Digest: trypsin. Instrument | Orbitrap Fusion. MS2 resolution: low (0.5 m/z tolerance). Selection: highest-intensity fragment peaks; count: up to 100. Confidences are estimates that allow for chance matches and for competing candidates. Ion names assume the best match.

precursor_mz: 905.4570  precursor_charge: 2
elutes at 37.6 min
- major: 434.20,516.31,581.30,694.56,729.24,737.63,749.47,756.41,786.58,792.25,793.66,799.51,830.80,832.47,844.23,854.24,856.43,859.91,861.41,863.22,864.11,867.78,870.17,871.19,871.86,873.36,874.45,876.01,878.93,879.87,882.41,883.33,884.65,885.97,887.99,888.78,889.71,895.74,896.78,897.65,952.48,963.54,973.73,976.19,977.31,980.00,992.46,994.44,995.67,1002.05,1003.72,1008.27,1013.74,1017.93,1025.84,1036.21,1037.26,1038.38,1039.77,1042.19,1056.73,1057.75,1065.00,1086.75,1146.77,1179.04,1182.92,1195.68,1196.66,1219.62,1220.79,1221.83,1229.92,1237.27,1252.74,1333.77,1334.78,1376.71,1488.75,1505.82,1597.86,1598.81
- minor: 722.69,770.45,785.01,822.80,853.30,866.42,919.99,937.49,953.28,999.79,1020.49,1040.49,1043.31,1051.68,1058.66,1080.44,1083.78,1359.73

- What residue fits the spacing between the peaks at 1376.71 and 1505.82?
  The step is 129.11; glutamate (E) has residue mass 129.04 and matches it.

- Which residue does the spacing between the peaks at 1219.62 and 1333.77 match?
  The gap is 114.15, which matches asparagine (N), residue mass 114.04.

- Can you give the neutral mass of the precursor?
  In daltons, 1808.899, from (m/z − 1.00728) × 2.

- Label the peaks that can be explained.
  434.20: y4, 581.30: y5, 1056.73: y9, 1219.62: y10, 1333.77: y11, 1597.86: y13, 799.51: y13++, 1376.71: b11, 1505.82: b12, 1488.75: b12-NH3, 896.78: precursor-H2O++, 1057.75: y9 isotope, 1220.79: y10 isotope, 1598.81: y13 isotope

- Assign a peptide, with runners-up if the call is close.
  {"VLTYNYFSQLFEASK": "high, 99%"}

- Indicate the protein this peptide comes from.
  Pur operon repressor (purR, A0ABT5UWQ7), residues 21 to 35; number of other genes with the same peptide: 1.

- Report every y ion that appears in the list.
  y4, y5, y9, y10, y11 and y13.

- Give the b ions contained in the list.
  b11 and b12.